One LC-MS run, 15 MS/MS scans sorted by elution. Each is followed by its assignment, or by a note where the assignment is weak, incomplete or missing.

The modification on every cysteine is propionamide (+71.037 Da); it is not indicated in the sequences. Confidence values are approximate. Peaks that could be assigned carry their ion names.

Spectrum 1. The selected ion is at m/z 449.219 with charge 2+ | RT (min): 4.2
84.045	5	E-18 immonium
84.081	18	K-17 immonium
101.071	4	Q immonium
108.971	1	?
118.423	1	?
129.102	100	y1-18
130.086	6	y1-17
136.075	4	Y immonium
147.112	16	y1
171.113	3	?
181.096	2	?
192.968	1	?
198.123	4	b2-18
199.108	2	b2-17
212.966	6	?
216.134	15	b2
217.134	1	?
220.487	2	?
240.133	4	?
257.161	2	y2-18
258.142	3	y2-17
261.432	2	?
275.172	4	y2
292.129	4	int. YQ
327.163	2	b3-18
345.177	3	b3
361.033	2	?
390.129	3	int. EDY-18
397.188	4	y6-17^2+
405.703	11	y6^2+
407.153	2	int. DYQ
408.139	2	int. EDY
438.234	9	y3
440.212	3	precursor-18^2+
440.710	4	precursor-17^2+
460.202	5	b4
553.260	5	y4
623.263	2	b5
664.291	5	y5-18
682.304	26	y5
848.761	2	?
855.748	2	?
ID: SKEDYQK, confident, 99%
PTMs: none | Source protein: Mitochondrial peptide methionine sulfoxide reductase (MSRA, P54149) | Precursor neutral mass: 896.423 Da | Residues the ladder does not order: none

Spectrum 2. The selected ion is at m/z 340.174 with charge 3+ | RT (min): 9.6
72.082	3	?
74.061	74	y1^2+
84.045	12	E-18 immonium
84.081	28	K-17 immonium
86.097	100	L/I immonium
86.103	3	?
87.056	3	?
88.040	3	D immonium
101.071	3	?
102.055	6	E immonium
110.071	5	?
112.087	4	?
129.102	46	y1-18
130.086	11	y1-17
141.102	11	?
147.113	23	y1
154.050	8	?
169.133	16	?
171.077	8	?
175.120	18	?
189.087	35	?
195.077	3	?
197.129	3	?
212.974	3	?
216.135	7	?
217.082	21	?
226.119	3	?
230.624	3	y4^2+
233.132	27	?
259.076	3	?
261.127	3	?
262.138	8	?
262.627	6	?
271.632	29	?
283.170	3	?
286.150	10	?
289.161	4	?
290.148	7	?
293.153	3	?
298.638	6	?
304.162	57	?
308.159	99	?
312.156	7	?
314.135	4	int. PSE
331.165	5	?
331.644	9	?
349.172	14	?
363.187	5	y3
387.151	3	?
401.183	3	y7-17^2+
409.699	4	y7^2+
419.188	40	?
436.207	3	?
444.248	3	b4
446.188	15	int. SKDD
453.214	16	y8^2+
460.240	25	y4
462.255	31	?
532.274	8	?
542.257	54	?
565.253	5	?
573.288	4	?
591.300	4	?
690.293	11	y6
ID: ISKDDPSEK, confident, 99%
PTMs: none | Precursor neutral mass: 1017.500 Da | Residues the ladder does not order: S7-E8

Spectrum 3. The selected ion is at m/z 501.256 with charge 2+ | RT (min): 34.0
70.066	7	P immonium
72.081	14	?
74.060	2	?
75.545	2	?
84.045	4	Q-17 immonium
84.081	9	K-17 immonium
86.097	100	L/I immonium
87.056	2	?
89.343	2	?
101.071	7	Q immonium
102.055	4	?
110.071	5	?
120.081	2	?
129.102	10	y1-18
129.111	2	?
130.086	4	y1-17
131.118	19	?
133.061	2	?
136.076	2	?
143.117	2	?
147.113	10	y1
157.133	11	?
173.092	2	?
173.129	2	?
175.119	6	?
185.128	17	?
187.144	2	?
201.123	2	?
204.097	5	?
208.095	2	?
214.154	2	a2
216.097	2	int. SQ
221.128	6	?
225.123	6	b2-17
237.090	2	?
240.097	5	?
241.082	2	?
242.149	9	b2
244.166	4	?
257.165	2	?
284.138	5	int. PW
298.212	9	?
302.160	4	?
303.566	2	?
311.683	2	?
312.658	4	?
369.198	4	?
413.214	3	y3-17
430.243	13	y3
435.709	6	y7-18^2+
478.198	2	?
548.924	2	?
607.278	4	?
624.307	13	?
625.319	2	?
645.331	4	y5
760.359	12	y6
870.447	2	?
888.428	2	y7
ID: LQDSQPWK, confident, 99%
PTMs: none | Source protein: Nucleoporin 205 (NUP205, A0A3Q1N4S4) | Precursor neutral mass: 1000.497 Da | Residues the ladder does not order: S4-Q5, P6-W7

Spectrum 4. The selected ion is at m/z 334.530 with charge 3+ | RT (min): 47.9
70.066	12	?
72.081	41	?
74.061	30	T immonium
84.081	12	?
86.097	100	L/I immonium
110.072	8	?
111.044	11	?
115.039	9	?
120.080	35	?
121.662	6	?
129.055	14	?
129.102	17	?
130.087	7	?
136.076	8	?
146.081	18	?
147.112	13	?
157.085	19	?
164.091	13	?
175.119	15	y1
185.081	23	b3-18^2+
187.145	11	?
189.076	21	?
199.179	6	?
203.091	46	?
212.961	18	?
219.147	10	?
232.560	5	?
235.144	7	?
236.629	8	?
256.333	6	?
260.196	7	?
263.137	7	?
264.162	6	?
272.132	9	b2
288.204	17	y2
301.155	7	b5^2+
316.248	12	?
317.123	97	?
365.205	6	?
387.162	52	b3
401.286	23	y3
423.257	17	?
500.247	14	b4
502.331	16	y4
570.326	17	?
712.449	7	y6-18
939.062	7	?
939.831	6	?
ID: RDDITLLR, confident, 99%
PTMs: none | Source protein: Early endosome antigen 1 (EEA1, A0AAA9T7M1) | Precursor neutral mass: 1000.568 Da | Residues the ladder does not order: R1-D2

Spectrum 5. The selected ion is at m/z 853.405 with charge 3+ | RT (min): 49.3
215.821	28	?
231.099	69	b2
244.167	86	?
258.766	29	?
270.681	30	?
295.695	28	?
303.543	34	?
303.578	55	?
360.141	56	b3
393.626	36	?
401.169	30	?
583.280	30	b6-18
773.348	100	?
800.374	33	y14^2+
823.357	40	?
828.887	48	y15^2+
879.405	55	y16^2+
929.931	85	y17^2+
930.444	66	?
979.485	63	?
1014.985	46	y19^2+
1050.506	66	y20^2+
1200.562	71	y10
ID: TEEVAAVTTGPSTNPDSEWEGPKR, probable, 90%
PTMs: none | Source protein: Protein 4.1 (EPB41, A0A3Q1LTG0) | Precursor neutral mass: 2557.193 Da | Residues the ladder does not order: T1-E2, A6-V7, P11-N14, P15-R24

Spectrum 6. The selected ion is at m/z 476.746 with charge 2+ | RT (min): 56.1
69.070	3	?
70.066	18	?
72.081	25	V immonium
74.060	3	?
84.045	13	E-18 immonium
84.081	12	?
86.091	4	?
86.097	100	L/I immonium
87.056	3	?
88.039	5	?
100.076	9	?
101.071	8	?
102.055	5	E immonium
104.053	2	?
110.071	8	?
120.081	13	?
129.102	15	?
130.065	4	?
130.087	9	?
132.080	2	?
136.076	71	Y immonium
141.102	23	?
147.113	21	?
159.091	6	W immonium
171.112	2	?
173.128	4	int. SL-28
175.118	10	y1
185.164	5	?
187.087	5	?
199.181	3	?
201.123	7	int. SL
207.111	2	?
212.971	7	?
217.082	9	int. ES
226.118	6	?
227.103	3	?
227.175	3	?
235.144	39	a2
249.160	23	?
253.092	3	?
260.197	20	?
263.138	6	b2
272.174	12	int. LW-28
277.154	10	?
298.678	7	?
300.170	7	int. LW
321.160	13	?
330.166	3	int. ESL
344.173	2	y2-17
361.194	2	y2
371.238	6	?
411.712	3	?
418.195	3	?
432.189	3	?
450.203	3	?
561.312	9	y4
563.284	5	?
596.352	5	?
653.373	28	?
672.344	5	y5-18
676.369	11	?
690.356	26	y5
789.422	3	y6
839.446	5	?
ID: YVESLWR, probable, 95%
PTMs: none | Source protein: Cytosolic phospholipase A2 (PLA2G4A, A4IFJ5) | Precursor neutral mass: 951.477 Da | Residues the ladder does not order: S4-L5

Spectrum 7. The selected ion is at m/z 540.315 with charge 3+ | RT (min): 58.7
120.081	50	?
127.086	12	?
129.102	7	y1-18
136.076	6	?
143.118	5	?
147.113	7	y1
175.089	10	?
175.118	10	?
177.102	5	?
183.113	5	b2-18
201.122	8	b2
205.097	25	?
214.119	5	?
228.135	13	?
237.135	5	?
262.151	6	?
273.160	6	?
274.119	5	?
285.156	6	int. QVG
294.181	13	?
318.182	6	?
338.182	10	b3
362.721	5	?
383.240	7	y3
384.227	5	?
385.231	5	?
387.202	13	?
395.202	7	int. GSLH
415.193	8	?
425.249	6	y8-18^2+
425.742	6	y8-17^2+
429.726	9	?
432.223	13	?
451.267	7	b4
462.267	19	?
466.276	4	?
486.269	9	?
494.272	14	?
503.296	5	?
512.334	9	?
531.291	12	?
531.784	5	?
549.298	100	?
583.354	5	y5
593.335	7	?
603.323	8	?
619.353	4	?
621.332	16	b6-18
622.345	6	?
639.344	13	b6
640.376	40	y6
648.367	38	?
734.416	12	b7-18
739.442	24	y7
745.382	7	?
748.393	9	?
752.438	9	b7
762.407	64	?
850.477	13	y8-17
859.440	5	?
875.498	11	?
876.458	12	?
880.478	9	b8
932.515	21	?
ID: VTHLSTLQVGSLHVK, confident, 99%
PTMs: none | Source protein: Hydroxyacylglutathione hydrolase, mitochondrial (HAGH, Q3B7M2) | Precursor neutral mass: 1617.923 Da | Residues the ladder does not order: V1-T2, S5-T6, S11-L12, H13-V14

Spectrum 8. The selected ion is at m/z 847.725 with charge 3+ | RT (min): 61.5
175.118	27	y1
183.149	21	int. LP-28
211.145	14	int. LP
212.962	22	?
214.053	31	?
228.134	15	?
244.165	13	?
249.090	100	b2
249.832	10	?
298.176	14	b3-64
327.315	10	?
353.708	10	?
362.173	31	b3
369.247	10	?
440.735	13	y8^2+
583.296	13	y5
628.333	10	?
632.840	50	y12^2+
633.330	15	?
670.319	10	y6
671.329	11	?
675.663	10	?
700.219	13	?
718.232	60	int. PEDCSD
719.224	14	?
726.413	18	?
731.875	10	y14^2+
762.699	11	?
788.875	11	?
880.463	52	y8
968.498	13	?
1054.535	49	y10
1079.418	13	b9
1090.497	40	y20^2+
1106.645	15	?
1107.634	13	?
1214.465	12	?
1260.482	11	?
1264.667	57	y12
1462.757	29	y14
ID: TM[Oxidation]LPEDCSDPTPLSSPLSGVHDR, probable, 90%
PTMs: oxidation on M2 | Source protein: Beta-galactosidase (GLB1, Q58D55) | Precursor neutral mass: 2540.153 Da | Residues the ladder does not order: T1-M2, P4-D9, P10-T11, P12-L13, P16-L17, G19-D22

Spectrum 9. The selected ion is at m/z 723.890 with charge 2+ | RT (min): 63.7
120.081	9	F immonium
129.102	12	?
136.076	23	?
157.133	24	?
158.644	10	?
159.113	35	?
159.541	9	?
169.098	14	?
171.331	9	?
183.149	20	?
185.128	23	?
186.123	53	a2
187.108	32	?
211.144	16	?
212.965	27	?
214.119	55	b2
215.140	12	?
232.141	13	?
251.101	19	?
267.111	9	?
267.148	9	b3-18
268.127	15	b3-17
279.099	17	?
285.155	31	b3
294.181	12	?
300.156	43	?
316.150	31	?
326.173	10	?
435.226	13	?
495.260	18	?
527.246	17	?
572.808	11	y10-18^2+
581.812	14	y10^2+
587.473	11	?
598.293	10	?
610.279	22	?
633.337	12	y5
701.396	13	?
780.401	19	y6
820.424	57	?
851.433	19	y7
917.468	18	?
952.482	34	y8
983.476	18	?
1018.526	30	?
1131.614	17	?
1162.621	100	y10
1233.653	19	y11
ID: NVAPLTAFTTQQR, confident, 99%
PTMs: none | Source protein: MYB binding protein 1a (MYBBP1A, E1BKX3) | Precursor neutral mass: 1445.765 Da | Residues the ladder does not order: N1-V2, P4-L5, T9-R13

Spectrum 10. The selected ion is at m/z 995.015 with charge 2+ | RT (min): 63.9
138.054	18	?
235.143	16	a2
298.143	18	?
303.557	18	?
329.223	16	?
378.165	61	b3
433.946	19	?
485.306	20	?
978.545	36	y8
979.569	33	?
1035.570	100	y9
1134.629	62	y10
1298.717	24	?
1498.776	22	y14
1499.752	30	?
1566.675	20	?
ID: YVDLGGSYVGPTQNHILR, probable, 90%
PTMs: none | Source protein: Amine oxidase [flavin-containing] B (MAOB, P56560) | Precursor neutral mass: 1988.015 Da | Residues the ladder does not order: Y1-D3, G5-Y8, P11-R18

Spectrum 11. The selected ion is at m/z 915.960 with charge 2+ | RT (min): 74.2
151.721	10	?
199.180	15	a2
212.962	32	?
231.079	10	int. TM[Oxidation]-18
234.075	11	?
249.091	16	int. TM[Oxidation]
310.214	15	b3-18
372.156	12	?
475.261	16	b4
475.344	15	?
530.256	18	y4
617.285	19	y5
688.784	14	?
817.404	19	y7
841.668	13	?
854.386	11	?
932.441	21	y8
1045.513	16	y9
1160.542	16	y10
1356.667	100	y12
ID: ILTM[Oxidation]PVDLDSLSPEER, probable, 90%
PTMs: oxidation on M4 | Source protein: Large ribosomal subunit protein mL55 (MRPL55, P0C2B8) | Precursor neutral mass: 1829.905 Da | Residues the ladder does not order: I1-M4, P5-V6, S10-L11, P13-R16

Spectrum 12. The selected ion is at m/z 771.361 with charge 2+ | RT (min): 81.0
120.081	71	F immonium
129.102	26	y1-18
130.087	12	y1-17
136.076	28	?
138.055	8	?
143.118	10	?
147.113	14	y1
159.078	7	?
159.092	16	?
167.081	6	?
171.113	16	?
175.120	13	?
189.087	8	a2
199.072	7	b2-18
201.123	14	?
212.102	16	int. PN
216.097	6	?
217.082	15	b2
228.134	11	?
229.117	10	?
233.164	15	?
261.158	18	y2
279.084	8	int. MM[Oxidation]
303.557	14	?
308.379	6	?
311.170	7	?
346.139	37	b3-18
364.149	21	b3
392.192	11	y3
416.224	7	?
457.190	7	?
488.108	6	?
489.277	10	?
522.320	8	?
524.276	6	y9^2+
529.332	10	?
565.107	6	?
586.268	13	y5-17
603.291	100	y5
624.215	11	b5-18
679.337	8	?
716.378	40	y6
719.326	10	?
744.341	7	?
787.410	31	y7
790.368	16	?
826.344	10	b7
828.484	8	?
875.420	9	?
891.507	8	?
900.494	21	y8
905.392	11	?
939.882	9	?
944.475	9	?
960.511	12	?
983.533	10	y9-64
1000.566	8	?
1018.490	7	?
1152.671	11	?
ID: DTFMM[Oxidation]IALPNMNK, likely, 80% or DTFM[Oxidation]MIALPNMNK, unlikely, 15%
Localization is not certain.
Source protein: Kynurenine 3-monooxygenase (KMO, A0A3Q1M294) | Precursor neutral mass: 1540.707 Da

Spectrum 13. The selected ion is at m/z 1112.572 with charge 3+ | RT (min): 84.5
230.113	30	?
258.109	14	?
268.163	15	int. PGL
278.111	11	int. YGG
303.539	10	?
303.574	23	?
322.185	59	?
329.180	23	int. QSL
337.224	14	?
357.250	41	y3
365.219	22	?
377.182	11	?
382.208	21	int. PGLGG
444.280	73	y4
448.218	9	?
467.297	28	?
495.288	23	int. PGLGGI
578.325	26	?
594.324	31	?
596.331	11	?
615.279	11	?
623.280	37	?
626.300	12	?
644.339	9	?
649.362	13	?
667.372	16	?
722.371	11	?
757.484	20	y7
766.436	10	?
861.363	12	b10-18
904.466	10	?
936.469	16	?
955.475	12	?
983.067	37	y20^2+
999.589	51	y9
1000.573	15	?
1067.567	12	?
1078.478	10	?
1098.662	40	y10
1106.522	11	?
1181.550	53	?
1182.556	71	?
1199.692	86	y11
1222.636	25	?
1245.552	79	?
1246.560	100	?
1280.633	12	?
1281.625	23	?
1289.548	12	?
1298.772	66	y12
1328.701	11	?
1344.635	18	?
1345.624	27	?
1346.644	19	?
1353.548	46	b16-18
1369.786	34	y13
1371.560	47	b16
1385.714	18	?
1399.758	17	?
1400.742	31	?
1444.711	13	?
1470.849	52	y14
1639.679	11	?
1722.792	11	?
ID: GGLGTGM[Oxidation]SMAGSYGGAPGLGGITAVTVNQSLLSPLK, possible, 45% or GGLGTGMSM[Oxidation]AGSYGGAPGLGGITAVTVNQSLLSPLK, possible, 45%
Localization is not certain.
Precursor neutral mass: 3334.694 Da

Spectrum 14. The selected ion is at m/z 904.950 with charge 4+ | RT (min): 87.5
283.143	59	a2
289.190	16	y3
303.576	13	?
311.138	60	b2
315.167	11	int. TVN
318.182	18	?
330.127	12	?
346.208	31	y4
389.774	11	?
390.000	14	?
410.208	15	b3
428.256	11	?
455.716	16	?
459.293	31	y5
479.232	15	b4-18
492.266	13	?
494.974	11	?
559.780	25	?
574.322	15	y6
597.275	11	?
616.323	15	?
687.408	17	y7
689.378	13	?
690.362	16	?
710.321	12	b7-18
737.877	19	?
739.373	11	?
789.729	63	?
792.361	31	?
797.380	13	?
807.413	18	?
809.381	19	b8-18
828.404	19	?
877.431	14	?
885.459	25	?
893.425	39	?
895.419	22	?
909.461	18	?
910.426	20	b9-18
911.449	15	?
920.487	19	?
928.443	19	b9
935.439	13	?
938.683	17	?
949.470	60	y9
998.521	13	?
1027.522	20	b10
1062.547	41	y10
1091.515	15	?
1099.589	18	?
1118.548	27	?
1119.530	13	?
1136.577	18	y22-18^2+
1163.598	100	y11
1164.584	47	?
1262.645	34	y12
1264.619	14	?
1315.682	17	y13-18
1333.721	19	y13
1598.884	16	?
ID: YFVSSGSVTVNADSSVQLLAEEAVTLDM[Oxidation]LDLGAAK, probable, 90%
PTMs: oxidation on M28 | Source protein: ATP synthase F(1) complex subunit delta, mitochondrial (ATP5F1D, P05630) | Precursor neutral mass: 3615.771 Da | Residues the ladder does not order: Y1-F2, S4-T9, N11-E22, D27-M28, A33-K35

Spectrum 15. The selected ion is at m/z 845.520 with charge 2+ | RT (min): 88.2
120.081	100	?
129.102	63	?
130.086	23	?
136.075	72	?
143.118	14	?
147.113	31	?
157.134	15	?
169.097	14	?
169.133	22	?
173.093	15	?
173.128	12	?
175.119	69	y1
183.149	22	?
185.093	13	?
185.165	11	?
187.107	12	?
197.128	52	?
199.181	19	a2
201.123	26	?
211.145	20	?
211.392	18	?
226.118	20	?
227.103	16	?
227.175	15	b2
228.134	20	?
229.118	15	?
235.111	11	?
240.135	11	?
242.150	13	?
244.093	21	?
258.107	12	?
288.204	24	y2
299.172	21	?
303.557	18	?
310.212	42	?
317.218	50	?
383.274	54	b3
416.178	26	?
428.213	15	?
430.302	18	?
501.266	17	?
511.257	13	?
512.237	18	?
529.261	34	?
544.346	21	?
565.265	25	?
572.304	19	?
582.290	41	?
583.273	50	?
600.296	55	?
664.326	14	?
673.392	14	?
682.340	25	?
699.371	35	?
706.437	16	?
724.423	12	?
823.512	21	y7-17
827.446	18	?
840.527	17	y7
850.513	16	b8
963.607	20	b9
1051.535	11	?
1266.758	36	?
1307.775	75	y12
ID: LLRPLGAELPLQTLR, probable, 90%
PTMs: none | Source protein: Peroxisomal sarcosine oxidase (PIPOX, Q29RU9) | Precursor neutral mass: 1689.025 Da | Residues the ladder does not order: P4-E8, P10-T13

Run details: Sample organism: Bos taurus. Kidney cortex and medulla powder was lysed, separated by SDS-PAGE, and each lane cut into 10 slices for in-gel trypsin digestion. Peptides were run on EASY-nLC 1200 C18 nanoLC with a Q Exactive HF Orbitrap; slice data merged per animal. Sample conditions: strain: German Holstein; material: kidney cortex and medulla; medium: total mixed ration, 15% crude protein. Proteins were cut into peptides with trypsin. Acquisition instrument: Q Exactive HF.